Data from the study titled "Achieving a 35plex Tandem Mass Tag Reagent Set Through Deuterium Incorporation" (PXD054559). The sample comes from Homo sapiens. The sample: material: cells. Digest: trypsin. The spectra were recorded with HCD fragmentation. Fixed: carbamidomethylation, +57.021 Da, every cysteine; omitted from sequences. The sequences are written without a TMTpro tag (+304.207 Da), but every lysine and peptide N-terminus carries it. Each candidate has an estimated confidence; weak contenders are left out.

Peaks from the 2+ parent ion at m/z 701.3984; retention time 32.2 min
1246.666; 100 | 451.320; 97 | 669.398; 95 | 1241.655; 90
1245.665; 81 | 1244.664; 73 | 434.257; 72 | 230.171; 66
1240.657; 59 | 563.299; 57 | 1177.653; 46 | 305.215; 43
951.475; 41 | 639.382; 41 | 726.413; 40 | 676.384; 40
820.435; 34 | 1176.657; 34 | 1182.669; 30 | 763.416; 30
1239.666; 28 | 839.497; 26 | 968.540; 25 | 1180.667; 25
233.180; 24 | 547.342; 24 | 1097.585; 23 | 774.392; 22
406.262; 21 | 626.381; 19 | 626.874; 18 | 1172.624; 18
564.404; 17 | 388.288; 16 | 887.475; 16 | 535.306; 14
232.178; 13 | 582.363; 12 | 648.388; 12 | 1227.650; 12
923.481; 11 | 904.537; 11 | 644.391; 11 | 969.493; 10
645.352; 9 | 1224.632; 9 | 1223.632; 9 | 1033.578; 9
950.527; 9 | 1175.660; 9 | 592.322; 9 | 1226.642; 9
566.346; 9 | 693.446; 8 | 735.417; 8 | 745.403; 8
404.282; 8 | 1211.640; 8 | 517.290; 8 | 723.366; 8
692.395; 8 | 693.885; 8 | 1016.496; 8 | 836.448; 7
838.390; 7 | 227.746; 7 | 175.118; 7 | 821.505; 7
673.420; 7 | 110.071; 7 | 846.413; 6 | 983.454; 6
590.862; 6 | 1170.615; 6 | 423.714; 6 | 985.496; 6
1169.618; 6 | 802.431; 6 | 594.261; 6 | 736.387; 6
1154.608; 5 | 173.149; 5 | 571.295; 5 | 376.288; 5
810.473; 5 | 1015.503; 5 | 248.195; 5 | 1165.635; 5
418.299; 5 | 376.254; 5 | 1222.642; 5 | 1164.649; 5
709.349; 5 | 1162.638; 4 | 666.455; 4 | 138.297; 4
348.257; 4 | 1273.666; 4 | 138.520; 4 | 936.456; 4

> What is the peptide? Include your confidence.
EELSGMK
ID confidence: very high

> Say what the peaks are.
- cleaved tag, 305.22
- a1, 406.26
- b1, 434.26
- y1, 451.32
- a2, 535.31
- b2, 563.30
- y2, 582.36
- y3, 639.38
- a3, 648.39
- b3, 676.38
- parent-H2O^2+, 692.40
- y4, 726.41
- a4, 735.42
- b4-H2O, 745.40
- b4, 763.42
- b5-H2O, 802.43
- b5, 820.44
- y5, 839.50
- a6, 923.48
- y6-H2O, 950.53
- b6, 951.48
- y6, 968.54